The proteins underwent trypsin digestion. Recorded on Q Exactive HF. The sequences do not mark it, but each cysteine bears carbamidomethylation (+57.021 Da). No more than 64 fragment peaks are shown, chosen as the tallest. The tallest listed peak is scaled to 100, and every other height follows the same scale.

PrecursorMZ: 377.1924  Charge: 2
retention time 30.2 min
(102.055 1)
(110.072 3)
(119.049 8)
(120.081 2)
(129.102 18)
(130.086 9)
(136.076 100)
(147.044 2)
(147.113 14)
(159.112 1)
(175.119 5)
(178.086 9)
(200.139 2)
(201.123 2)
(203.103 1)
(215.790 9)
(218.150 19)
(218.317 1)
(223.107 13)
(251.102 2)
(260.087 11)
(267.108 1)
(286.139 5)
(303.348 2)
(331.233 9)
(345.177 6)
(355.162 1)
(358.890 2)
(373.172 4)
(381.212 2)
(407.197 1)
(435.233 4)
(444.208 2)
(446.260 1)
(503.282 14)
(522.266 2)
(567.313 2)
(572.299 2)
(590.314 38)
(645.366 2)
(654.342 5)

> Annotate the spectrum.
y(1) +K = 147.11, y(2) +A = 218.15, y(3) +I = 331.23, y(4) +D = 446.26, y(5) +G = 503.28, y(6) +S = 590.31, b(2) +YS = 251.10, y(1)-H2O = 129.10, y(1)-NH3 = 130.09, y(2)-H2O = 200.14, y(2)-NH3 = 201.12, y(6)-H2O = 572.30, a(2) = 223.11, internal SGD = 260.09, internal GDI = 286.14, internal SGDI = 373.17, Imm-Y = 136.08

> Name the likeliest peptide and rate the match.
{"YSGDIAK": "near certain, 99%"}

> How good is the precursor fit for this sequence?
The error is -0.3 ppm, given a calculated m/z of 377.1925.

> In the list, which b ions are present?
b2.

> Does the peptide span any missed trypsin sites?
No missed sites.

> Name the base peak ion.
The peak at m/z 136.076 comes from Imm-Y, that is, the immonium ion of tyrosine.